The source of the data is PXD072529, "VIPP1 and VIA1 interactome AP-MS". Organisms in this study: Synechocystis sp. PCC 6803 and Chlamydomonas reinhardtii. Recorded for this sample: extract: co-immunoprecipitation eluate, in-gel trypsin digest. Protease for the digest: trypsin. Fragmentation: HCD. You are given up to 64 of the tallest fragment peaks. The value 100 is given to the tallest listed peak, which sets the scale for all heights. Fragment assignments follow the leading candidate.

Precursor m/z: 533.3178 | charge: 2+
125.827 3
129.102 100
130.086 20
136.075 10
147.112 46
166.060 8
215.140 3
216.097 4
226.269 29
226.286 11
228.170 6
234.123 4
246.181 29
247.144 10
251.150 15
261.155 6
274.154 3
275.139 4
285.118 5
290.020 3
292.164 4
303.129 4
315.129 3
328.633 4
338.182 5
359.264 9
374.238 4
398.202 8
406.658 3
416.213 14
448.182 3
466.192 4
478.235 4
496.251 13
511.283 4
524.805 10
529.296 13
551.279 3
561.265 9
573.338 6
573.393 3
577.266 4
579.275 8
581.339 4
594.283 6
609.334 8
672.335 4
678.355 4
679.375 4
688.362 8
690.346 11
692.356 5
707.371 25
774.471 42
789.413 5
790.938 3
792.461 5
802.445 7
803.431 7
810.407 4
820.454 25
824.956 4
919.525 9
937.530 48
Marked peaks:
- y1 +K, 147.11
- y2 +V, 246.18
- y3 +I, 359.26
- y5 +TL, 573.39
- y7 +SN, 774.47
- y8 +Y, 937.53
- b2 +KY, 292.16
- b5 +SNT, 594.28
- b6 +L, 707.37
- b7 +I, 820.45
- b8 +V, 919.53
- y1-H2O, 129.10
- y1-NH3, 130.09
- y2-H2O, 228.17
- b2-H2O, 274.15
- b2-NH3, 275.14
- b5-NH3, 577.27
- b6-NH3, 690.35
- b7-H2O, 802.45
- b7-NH3, 803.43
- a6, 679.38
- a7, 792.46
- p-NH3^2, 524.81
- TL internal, 215.14
- NT internal, 216.10
- SNT-H2O internal, 285.12
- SNT internal, 303.13
- SNTL internal, 416.21
- YSNT internal, 466.19
- imm(Y), 136.08
Best match: KYSNTLIVK, 0.99
Modified residues: none
Elemental formula: C49H84N12O14
Error: -1.8 ppm
Bond coverage: 7 of 8
Protein: Large ribosomal subunit protein uL2c (rpl2, Q8HTL2)
Order not fixed by the main ion series: S3-N4